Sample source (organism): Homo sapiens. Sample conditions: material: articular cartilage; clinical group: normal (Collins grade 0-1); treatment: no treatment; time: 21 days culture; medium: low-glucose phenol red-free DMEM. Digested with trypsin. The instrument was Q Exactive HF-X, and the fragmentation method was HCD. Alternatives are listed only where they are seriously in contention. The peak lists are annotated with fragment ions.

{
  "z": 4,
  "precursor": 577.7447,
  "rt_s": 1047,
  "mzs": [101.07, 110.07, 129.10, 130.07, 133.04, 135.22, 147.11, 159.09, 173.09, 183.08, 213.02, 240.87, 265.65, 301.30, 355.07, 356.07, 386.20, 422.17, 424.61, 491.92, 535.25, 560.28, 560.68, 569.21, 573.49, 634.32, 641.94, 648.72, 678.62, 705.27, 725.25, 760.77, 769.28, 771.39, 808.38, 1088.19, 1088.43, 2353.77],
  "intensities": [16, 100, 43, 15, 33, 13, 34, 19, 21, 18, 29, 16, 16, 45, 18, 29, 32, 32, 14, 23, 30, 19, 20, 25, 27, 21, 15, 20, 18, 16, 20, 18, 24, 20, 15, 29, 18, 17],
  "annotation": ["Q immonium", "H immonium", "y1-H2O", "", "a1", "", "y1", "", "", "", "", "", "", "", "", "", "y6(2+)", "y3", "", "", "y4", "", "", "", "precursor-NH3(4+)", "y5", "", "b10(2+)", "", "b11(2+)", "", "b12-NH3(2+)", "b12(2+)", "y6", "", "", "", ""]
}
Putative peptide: C[Carbamidomethyl]PQNC[Carbamidomethyl]HC[Carbamidomethyl]HSDLQHVIC[Carbamidomethyl]DK [fairly high]
Monoisotopic mass: 2306.9402 Da
Mass error: +4.1 ppm
Bonds covered: 7 of 17
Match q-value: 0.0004
Protein: Chondroadherin (CHAD, O15335)
Neutral mass: 2306.950 Da
Order not shown by the fragments: C1-D10, C16-D17